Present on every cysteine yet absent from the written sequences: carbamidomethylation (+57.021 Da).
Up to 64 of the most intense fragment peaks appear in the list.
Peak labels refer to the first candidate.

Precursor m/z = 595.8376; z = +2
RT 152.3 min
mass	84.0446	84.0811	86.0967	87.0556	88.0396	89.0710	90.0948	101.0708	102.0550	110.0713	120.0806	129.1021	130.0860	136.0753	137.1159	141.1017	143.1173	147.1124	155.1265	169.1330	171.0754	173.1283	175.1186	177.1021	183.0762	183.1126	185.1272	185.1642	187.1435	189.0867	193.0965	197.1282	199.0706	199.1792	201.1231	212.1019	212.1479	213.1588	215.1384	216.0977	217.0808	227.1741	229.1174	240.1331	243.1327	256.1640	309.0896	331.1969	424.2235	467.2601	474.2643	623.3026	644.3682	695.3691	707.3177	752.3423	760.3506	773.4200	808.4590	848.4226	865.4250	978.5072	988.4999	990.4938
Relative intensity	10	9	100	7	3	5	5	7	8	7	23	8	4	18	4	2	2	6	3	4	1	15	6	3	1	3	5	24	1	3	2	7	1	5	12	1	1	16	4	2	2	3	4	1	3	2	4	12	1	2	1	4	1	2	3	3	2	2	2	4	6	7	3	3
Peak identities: 84.04 [imm E-H2O]; 84.08 [imm K-NH3]; 86.10 [imm L/I]; 102.06 [imm E]; 129.10 [y1-H2O]; 130.09 [y1-NH3]; 136.08 [imm Y]; 147.11 [y1]; 185.16 [a2]; 199.18 [int IL-CO]; 213.16 [b2]; 215.14 [int LE-CO]; 227.17 [int IL]; 243.13 [int LE]; 331.20 [y3]; 623.30 [y5]; 752.34 [y6]; 865.43 [y7]; 978.51 [y8]
What it could be:
1. IVILEYQ(deam)PSK - 0.99
Modifications: deamidation on Q7
Calculated mass: 1189.6594 Da
Error: +1.0 ppm
Intensity explained: 58%
From protein: Splicing factor 3B subunit 3 (SF3B3, Q15393)
Location: 87-96
Species: Homo sapiens
Observed mass: 1189.661 Da

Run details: Species: Homo sapiens. Recorded for this sample: method: SILAC spike-in standard, Q Exactive LC-MS/MS. Proteins were subjected to digestion with trypsin. The spectra were recorded with HCD fragmentation.